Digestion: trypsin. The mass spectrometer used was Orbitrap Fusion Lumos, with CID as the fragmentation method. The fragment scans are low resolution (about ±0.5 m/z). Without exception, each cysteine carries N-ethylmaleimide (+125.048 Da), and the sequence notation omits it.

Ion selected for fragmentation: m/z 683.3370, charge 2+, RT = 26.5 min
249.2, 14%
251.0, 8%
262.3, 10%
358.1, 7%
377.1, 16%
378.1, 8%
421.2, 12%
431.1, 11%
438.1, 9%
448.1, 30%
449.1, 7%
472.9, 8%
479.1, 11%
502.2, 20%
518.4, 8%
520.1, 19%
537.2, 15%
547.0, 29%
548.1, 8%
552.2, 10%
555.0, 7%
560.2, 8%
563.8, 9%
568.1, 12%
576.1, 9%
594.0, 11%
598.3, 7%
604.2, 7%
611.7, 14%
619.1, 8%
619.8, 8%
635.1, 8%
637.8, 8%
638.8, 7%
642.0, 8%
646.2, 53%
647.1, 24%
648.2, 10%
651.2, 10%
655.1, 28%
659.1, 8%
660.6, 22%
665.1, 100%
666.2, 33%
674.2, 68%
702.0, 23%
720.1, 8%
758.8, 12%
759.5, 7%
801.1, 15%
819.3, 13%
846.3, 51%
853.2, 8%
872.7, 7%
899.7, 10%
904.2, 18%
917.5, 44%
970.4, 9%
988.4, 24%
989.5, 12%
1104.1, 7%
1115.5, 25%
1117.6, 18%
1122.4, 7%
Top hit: M[+15.9949]TEAASIVVADSR (confidence 99%)
Modifications: oxidation on M1
Molecular formula: C55H96N16O22S
Precursor error: -0.8 ppm
Intensity explained: 45%
Measured neutral mass: 1364.659 Da
Residues whose order the peaks leave open: M1-T2, S12-R13
What each peak is:
  249.2 b2
  262.3 y2
  377.1 y3
  431.1 b4-H2O or y4-NH3
  448.1 y4
  502.2 b5-H2O
  520.1 b5
  547.0 y5
  548.1 y5 isotope
  646.2 y6
  647.1 y6 isotope
  674.2 precursor-H2O++
  720.1 b7
  759.5 y7
  819.3 b8
  846.3 y8
  917.5 y9
  970.4 y10-H2O
  988.4 y10
  1117.6 y11